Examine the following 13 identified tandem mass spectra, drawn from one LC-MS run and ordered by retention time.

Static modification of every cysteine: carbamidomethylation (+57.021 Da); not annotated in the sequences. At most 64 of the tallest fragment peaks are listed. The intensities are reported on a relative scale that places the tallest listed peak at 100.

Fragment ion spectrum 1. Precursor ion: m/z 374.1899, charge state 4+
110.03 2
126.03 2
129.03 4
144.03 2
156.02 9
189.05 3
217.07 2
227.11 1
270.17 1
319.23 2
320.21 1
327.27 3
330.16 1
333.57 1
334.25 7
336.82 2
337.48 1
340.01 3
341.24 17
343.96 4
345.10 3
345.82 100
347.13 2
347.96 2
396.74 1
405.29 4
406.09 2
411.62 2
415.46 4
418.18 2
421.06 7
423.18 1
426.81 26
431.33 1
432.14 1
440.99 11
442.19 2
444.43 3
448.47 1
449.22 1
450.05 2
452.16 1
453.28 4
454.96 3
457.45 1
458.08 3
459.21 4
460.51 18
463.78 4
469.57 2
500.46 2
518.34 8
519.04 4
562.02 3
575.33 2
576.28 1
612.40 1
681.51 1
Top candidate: DTKNPEKYFSKH (prob. 99%)
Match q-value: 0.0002
Order not shown by the fragments: K3-N4, P5-E6, Y8-K11
Assignments: [(345.82, "y8+++"), (426.81, "y10+++"), (460.51, "y11+++"), (341.24, "y5++"), (440.99, "b4-H2O or b11-H2O+++"), (156.02, "y1"), (518.34, "y4 or y8++"), (405.29, "y6++"), (459.21, "b4"), (189.05, "a2")]

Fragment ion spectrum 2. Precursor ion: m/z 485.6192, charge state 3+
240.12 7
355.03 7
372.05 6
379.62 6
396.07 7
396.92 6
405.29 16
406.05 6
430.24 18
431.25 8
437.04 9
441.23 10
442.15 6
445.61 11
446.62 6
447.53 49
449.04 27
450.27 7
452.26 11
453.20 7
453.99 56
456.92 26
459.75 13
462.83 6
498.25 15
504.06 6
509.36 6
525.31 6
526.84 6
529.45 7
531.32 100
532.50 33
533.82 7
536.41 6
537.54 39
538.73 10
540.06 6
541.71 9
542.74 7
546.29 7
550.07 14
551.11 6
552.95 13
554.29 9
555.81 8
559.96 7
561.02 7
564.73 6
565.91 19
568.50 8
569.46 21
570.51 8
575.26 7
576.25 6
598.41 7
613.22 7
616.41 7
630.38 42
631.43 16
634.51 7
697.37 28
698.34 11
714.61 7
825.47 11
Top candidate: DRLIAQKVTSARP (prob. 99%)
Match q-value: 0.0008
Order not shown by the fragments: D1-I4, S10-P13
Assignments: [(531.32, "y5"), (453.99, "b8-H2O++"), (447.53, "y12+++ or b12+++"), (630.38, "y6"), (532.50, "y5 13C"), (697.37, "b6"), (569.46, "b5"), (430.24, "y4"), (631.43, "y6 13C"), (498.25, "b4"), (698.34, "b6 13C"), (825.47, "b7"), (570.51, "b5 13C"), (462.83, "b8++")]

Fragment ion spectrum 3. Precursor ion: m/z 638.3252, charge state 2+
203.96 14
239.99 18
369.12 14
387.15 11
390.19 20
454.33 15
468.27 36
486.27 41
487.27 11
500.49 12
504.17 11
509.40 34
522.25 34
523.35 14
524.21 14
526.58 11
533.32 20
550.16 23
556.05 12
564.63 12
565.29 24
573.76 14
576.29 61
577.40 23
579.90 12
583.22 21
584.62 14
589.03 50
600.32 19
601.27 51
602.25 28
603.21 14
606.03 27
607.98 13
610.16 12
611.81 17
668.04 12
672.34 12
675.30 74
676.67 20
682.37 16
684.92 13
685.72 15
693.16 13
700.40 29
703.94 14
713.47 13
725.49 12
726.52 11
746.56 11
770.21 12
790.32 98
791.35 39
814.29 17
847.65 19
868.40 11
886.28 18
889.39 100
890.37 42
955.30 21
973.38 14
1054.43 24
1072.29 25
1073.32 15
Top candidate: (ac)-SEKVDVGESVKG (prob. 99%)
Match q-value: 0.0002
Order not shown by the fragments: G7-E8, K11-G12
Assignments: [(889.39, "y9"), (790.32, "y8"), (675.30, "y7"), (576.29, "y6"), (601.27, "b5"), (890.37, "y9 13C"), (486.27, "b4"), (791.35, "y8 13C"), (468.27, "b4-H2O"), (509.40, "y10++"), (700.40, "b6"), (1054.43, "b10-H2O"), (577.40, "y6 13C"), (583.22, "b5-H2O"), (955.30, "b9-H2O"), (390.19, "y4"), (886.28, "b8"), (682.37, "b6-H2O"), (203.96, "y2"), (573.76, "y11++"), (369.12, "b3-H2O"), (973.38, "b9"), (672.34, "a6"), (868.40, "b8-H2O"), (387.15, "b3"), (487.27, "b4 13C")]

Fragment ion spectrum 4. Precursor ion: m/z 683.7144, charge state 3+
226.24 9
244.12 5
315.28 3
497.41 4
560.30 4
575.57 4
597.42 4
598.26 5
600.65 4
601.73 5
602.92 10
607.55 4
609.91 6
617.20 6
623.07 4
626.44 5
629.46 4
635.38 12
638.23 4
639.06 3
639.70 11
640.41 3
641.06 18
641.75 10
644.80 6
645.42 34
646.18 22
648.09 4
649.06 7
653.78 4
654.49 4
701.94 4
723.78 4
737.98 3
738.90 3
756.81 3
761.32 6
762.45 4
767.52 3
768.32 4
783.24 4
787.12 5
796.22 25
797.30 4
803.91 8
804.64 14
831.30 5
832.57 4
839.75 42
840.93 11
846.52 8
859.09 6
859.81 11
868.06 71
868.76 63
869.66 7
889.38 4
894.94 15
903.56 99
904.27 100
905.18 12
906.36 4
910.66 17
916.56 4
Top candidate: DKAGSGMILSRFVSPRSIK (prob. 90%)
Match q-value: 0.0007
Order not shown by the fragments: D1-K2, L9-I18
Assignments: [(903.56, "y17++"), (868.06, "y16++"), (839.75, "y15++"), (645.42, "y11++"), (796.22, "y14++"), (635.38, "b18+++"), (602.92, "y17+++"), (226.24, "b2-H2O"), (244.12, "b2"), (701.94, "y12++"), (767.52, "y13++"), (315.28, "b3")]

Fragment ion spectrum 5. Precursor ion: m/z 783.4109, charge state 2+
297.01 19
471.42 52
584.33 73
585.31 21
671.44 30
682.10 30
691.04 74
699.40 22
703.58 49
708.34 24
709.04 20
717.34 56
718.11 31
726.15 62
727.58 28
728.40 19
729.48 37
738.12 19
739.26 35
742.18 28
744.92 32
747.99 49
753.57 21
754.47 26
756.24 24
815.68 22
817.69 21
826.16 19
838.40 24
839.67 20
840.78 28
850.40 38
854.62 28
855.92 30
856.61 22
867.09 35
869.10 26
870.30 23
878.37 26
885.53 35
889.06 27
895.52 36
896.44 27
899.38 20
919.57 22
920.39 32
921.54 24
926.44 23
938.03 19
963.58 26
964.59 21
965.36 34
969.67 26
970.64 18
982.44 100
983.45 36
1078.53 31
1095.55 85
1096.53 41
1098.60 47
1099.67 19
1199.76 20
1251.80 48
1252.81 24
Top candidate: DAKGVISGKLETSFN (prob. 99%)
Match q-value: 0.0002
Order not shown by the fragments: A2-K3, G4-V5, S13-N15
Assignments: [(982.44, "y9"), (1095.55, "y10"), (584.33, "b6"), (726.15, "y14++"), (1251.80, "y12"), (1098.60, "b11"), (1096.53, "y10 13C"), (895.52, "y8"), (983.45, "y9 13C"), (671.44, "b7"), (896.44, "y8 13C"), (969.67, "b10"), (878.37, "y8-NH3"), (838.40, "y7"), (1252.81, "y12 13C"), (856.61, "b9"), (585.31, "b6 13C"), (1199.76, "b12"), (1099.67, "b11 13C"), (970.64, "b10 13C")]

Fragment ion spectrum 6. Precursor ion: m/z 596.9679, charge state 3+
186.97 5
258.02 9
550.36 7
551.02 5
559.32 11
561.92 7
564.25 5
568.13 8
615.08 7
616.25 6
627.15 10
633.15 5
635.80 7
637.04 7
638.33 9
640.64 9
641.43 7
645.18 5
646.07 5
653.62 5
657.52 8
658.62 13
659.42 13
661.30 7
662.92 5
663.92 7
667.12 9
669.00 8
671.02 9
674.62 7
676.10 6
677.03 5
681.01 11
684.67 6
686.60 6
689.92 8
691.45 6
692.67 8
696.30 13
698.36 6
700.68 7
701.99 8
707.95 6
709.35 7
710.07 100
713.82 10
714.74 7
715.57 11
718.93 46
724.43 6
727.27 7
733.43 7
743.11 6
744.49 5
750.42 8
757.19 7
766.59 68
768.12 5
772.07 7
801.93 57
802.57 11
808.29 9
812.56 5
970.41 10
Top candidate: DAAITDYFRKQYAAGV (prob. 90%)
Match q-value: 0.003
Order not shown by the fragments: D1-A2, T5-Y7, F8-A14, G15-V16
Assignments: [(710.07, "y12++"), (766.59, "y13++"), (801.93, "y14++"), (559.32, "a6"), (258.02, "b3"), (808.29, "b14++"), (750.42, "b7"), (186.97, "b2")]

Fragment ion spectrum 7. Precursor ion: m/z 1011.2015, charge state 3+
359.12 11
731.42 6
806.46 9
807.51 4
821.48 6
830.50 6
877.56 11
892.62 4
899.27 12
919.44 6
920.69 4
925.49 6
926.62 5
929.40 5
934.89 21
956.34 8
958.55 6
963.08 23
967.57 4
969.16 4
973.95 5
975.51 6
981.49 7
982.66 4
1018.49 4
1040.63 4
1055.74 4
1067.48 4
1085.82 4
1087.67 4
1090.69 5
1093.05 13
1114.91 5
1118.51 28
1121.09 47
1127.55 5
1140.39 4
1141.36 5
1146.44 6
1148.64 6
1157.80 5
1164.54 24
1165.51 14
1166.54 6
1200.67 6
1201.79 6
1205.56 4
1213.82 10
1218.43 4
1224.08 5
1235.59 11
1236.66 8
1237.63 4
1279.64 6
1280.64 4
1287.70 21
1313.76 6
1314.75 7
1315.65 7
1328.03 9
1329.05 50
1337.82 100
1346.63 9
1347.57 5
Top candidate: DISTTGRVKELLGQGIQAPKFGQFTPDQ (prob. 90%)
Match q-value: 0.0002
Order not shown by the fragments: D1-R7, G13-Q17, K20-F21, G22-T25, P26-Q28
Assignments: [(1121.09, "b21++"), (1164.54, "y10"), (934.89, "b18++"), (1165.51, "y10 13C"), (1093.05, "y20-NH3++ or y20-H2O++"), (899.27, "b17++"), (359.12, "y3"), (1235.59, "y11"), (1346.63, "y12-NH3"), (1236.66, "y11 13C"), (1313.76, "b12"), (1146.44, "y10-H2O"), (731.42, "b7"), (830.50, "b8"), (1200.67, "b11"), (958.55, "b9"), (1347.57, "y12-NH3 13C"), (1067.48, "y9"), (1087.67, "b10")]

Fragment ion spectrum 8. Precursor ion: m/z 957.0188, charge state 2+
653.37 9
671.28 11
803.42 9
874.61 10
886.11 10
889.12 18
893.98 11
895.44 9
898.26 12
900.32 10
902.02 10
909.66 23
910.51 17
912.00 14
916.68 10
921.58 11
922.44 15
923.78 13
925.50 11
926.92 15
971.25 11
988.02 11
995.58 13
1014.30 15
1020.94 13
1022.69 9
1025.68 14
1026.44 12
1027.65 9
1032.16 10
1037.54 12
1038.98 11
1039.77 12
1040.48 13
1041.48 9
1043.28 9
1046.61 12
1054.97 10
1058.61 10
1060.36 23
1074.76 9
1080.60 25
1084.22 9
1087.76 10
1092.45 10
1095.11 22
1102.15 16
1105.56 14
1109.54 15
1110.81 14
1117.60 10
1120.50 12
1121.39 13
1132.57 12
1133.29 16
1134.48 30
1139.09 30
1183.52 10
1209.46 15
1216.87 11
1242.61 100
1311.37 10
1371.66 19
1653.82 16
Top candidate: DLLSLEPNVESQQSIKL (prob. 90%)
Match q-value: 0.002
Order not shown by the fragments: D1-L5, P7-E10, S11-I15, K16-L17
Assignments: [(1242.61, "y11"), (1371.66, "y12"), (1653.82, "b15"), (671.28, "b6"), (1092.45, "b10-H2O"), (803.42, "y7"), (653.37, "b6-H2O")]

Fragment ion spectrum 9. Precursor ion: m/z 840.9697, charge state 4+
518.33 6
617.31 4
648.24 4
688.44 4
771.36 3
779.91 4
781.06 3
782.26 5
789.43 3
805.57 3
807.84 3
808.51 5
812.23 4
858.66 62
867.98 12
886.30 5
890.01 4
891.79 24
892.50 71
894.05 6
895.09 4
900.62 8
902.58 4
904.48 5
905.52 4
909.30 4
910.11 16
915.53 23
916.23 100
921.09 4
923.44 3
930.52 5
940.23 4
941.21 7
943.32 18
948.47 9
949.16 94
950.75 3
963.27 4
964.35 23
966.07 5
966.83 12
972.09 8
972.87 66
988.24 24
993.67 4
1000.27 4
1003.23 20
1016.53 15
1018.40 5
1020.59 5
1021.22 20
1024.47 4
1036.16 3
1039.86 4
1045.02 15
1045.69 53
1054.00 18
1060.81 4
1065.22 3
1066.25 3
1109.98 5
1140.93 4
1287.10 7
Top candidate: DISMAVATPSGLITPVIRNTHALGLAEISTLAK (prob. 90%)
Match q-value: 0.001
Order not shown by the fragments: D1-I2, S3-A5, P9-K33
Assignments: [(858.66, "y25+++"), (915.53, "y27+++"), (1045.02, "y31+++"), (518.33, "b5"), (617.31, "b6"), (688.44, "b7"), (771.36, "b8-H2O"), (789.43, "b8")]

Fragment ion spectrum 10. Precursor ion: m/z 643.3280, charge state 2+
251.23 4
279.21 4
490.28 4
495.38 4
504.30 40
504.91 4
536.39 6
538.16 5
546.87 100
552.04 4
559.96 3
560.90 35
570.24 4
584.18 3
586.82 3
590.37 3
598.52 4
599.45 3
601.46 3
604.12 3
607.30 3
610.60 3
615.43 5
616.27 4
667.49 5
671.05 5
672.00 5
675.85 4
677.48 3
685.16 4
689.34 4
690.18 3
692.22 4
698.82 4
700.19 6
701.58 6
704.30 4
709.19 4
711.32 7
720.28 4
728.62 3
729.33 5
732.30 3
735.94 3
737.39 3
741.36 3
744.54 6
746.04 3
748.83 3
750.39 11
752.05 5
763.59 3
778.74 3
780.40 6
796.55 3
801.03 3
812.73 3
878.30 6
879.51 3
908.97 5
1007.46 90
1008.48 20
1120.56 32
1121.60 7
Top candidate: DYVQLMKEIF (prob. 99%)
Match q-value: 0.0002
Order not shown by the fragments: D1-Q4, E8-I9
Assignments: [(1007.46, "y8 or b8"), (504.30, "y8++ or b8++"), (560.90, "b9++"), (1120.56, "b9"), (750.39, "b6"), (1121.60, "b9 13C"), (536.39, "y4"), (780.40, "y6"), (878.30, "b7"), (667.49, "y5"), (251.23, "a2"), (732.30, "b6-H2O")]

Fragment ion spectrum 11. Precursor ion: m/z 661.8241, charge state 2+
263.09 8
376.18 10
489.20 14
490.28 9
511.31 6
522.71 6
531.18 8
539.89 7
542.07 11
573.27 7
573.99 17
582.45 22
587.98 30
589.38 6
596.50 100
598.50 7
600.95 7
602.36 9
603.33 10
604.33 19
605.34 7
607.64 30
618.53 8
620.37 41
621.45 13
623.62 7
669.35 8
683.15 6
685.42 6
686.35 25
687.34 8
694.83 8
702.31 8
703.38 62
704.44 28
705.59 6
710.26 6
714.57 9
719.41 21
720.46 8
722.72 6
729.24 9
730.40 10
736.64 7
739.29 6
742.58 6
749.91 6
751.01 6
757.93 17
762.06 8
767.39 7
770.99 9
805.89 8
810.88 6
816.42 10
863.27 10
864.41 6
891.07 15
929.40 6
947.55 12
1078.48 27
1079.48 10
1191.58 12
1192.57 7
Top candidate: DFLNNVCTNII (prob. 99%)
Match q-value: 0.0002
Order not shown by the fragments: D1-F2, T8-N9
Assignments: [(703.38, "b6"), (620.37, "y5"), (704.44, "b6 13C"), (1078.48, "b9"), (686.35, "b6-NH3"), (719.41, "y6"), (604.33, "b5"), (621.45, "y5 13C"), (1191.58, "b10"), (947.55, "y8"), (376.18, "b3"), (1079.48, "b9 13C"), (863.27, "b7"), (603.33, "y5-NH3"), (816.42, "y7-NH3"), (490.28, "b4"), (602.36, "y5-H2O"), (687.34, "b6-NH3 13C"), (263.09, "b2"), (720.46, "y6 13C"), (1192.57, "b10 13C"), (605.34, "b5 13C"), (864.41, "b7 13C"), (685.42, "b6-H2O"), (929.40, "y8-H2O")]

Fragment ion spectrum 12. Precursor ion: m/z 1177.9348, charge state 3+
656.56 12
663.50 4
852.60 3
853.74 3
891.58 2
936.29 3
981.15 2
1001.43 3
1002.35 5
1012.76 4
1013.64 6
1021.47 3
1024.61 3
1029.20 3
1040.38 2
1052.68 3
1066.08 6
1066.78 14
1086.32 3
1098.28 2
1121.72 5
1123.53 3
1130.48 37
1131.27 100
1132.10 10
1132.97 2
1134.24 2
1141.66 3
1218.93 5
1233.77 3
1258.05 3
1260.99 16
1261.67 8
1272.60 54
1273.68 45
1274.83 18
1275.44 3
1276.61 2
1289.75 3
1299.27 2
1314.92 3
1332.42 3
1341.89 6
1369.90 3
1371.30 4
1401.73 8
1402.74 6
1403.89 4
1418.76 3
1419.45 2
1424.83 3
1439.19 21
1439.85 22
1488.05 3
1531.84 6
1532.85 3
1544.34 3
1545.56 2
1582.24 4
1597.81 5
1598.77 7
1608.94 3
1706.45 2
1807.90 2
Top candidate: DALAAVELKLSEEDIKYLEEPYCPVPIQGEI (prob. 90%)
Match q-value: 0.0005
Order not shown by the fragments: D1-E13, D14-I15, K16-E19, P21-Y22, P24-V25, P26-I31
Assignments: [(1272.60, "y11"), (1273.68, "y11 13C"), (1130.48, "b20++"), (1439.19, "b25++"), (1260.99, "b22++"), (656.56, "y6"), (1401.73, "y12"), (1066.08, "b19++"), (1402.74, "y12 13C"), (1597.81, "b15"), (1369.90, "b13"), (852.60, "y8")]

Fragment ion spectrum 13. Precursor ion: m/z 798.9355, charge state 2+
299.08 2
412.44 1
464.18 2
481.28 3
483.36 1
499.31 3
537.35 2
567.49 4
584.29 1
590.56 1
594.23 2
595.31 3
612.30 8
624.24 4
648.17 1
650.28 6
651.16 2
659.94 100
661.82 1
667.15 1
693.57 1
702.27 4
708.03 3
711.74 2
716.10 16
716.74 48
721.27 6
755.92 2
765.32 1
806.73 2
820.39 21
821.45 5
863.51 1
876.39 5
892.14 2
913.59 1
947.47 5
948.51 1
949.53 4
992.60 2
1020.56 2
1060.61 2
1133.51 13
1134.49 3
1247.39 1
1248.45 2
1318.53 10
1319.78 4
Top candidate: DPNPLLAVEALNAIF (prob. 99%)
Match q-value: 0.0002
Order not shown by the fragments: D1-L5, A10-L11, N12-A13, I14-F15
Assignments: [(820.39, "b8"), (1133.51, "b11"), (1318.53, "b13"), (650.28, "b6"), (721.27, "b7"), (947.47, "y9"), (821.45, "b8 13C"), (876.39, "y8"), (949.53, "b9"), (1134.49, "b11 13C"), (537.35, "b5"), (464.18, "y4"), (651.16, "b6 13C"), (948.51, "y9 13C")]

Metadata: In terms of species, the sample is from Schizosaccharomyces pombe OY26. The study compares proteases alternative to trypsin (elastase, AspN, GluC, chymotrypsin, proteinase K), alone or in sequential digestion with trypsin, for protein identification and sequence coverage in fission yeast whole cell lysates. The runs deposited here are replicate digests of one lysate with AspN or GluC. The sample: strain: oy26; material: whole cell lysate; extract: in-gel digest with AspN. The proteins had been digested by Asp-N. Fragmentation: CID; instrument: LTQ Orbitrap Elite. MS2 resolution: low (0.5 m/z tolerance).